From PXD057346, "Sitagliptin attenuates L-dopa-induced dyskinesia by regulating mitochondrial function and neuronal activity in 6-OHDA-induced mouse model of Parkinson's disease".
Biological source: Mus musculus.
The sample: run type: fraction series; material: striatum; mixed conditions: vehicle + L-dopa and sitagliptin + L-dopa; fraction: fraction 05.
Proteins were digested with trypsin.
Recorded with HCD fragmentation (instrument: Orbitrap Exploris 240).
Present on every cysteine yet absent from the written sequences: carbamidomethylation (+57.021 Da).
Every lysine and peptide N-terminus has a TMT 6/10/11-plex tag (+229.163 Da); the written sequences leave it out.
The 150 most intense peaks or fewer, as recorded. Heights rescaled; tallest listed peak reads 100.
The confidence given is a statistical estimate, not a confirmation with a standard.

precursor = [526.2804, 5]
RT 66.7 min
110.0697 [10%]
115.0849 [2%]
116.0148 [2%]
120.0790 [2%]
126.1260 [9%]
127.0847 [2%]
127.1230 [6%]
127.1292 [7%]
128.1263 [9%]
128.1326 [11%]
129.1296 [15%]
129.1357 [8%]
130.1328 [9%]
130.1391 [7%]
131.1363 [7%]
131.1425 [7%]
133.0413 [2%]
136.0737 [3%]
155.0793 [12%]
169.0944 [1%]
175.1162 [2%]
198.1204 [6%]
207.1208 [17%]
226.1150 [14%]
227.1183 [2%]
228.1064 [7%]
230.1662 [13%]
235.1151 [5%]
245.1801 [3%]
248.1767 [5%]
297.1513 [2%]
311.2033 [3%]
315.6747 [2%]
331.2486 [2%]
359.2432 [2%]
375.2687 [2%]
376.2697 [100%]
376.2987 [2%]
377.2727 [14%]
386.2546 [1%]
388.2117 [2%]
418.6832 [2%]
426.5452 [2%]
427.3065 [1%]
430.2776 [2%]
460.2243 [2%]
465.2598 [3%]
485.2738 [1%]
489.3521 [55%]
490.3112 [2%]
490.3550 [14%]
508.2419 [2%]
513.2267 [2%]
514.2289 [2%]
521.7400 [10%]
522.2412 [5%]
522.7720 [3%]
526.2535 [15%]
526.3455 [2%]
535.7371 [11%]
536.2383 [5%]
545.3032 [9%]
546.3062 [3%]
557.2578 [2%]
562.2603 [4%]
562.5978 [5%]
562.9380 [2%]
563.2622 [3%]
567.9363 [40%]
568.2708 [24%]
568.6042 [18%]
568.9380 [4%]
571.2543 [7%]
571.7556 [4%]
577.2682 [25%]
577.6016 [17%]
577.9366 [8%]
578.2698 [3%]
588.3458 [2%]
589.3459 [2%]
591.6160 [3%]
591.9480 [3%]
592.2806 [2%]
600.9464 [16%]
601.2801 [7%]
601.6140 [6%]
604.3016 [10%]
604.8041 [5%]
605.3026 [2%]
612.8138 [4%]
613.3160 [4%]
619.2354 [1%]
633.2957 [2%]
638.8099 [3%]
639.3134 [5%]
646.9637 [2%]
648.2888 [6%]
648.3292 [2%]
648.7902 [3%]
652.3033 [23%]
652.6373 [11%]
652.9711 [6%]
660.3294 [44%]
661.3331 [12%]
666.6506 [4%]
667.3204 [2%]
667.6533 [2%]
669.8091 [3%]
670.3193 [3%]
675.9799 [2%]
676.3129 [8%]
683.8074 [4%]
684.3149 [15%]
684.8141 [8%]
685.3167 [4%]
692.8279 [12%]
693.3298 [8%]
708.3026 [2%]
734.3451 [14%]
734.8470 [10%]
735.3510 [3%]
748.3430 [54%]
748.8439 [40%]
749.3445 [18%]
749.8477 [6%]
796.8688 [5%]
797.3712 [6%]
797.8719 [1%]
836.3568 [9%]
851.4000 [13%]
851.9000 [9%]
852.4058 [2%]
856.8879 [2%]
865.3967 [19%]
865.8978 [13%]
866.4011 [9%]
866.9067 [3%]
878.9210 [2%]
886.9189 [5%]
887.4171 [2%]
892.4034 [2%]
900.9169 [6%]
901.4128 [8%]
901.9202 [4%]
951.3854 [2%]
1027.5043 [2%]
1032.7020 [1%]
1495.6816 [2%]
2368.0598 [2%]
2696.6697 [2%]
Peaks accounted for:
| m/z | ion |
|---|---|
| 110.0697 | imm(H) |
| 126.1260 | reporter |
| 127.0847 | PG-CO internal |
| 127.1230 | reporter |
| 127.1292 | reporter |
| 128.1263 | reporter |
| 128.1326 | reporter |
| 129.1296 | reporter |
| 129.1357 | reporter |
| 130.1328 | reporter |
| 130.1391 | reporter |
| 131.1363 | reporter |
| 131.1425 | reporter |
| 133.0413 | imm(C(cam)) |
| 136.0737 | imm(Y) |
| 155.0793 | PG internal |
| 169.0944 | AP internal |
| 198.1204 | QP-CO internal |
| 207.1208 | PH-CO internal |
| 226.1150 | QP internal |
| 227.1183 | QP internal+i |
| 230.1662 | whole tag |
| 235.1151 | PH internal |
| 245.1801 | y2^2 |
| 297.1513 | APGA internal |
| 359.2432 | y1-NH3 |
| 376.2697 | y1 |
| 377.2727 | y1+i |
| 430.2776 | b2 |
| 460.2243 | PHAPG internal |
| 465.2598 | b6^2 |
| 489.3521 | y2 |
| 490.3550 | y2+i |
| 522.7720 | b7^2 |
| 545.3032 | b3 |
| 546.3062 | b3+i |
| 577.2682 | b12^3 |
| 577.6016 | b12^3+i |
| 577.9366 | b12^3+2i |
| 578.2698 | b12^3+3i |
| 600.9464 | b13^3 |
| 601.2801 | b13^3+i |
| 601.6140 | b13^3+2i |
| 604.3016 | b8^2 |
| 604.8041 | b8^2+i |
| 605.3026 | b8^2+2i |
| 633.2957 | b14^3 |
| 652.3033 | b15^3 |
| 652.6373 | b15^3+i |
| 652.9711 | b15^3+2i |
| 660.3294 | b4 |
| 661.3331 | b4+i |
| 675.9799 | b16^3 |
| 684.3149 | b9^2 |
| 684.8141 | b9^2+i |
| 685.3167 | b9^2+2i |
| 748.3430 | b10^2 |
| 748.8439 | b10^2+i |
| 749.3445 | b10^2+2i |
| 749.8477 | b10^2+3i |
| 796.8688 | b11^2 |
| 797.3712 | b11^2+i |
| 797.8719 | b11^2+2i |
| 856.8879 | b12-NH3^2 |
| 865.3967 | b12^2 |
| 865.8978 | b12^2+i |
| 866.4011 | b12^2+2i |
| 866.9067 | b12^2+3i |
| 892.4034 | b13-NH3^2 |
| 900.9169 | b13^2 |
| 901.4128 | b13^2+i |
| 901.9202 | b13^2+2i |
| 1027.5043 | b7-NH3 |
| 1495.6816 | b10 |
Peptide call: SLDDLRDYCQPHAPGALLK, very high, 99%
Modifications: only the fixed ones | Chemical formula: C110[13C]8H189N29[15N]2O34S | Calculated mass: 2626.3943 Da | Mass error: -10.9 ppm | Intensity explained: 69% | Bond coverage: 16 of 18 | Precursor neutral mass: 2626.366 Da